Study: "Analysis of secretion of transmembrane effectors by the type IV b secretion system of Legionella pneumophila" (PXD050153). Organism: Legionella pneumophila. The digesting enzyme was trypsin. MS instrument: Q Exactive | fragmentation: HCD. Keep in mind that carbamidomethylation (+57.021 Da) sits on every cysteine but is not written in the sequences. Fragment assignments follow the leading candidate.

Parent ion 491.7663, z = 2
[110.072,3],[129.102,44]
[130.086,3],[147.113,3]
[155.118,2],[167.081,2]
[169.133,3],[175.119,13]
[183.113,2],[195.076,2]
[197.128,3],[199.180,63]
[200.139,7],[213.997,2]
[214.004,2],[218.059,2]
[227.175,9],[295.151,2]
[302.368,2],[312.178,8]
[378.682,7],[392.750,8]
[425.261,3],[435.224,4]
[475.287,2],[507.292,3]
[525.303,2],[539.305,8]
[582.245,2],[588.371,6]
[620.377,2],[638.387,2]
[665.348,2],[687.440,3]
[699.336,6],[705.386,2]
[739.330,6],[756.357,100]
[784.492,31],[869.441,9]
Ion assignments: 175.119 y1 | 312.178 y2 | 425.261 y3 | 539.305 y4 | 699.336 y5 | 756.357 y6 | 378.682 y6²⁺ | 869.441 y7 | 435.224 y7²⁺ | 227.175 b2 | 295.151 y2-NH3 | 739.330 y6-NH3 | 199.180 a2 | 218.059 int GC | 110.072 imm(H)
Sequences that fit:
1) LIGCNIHR - very strong
Formula: C41H71N15O11S; Calculated mass: 981.5178 Da; Matched intensity: 63%; Cleavages seen: 7 of 7; Cleavage: one end was not made by the enzyme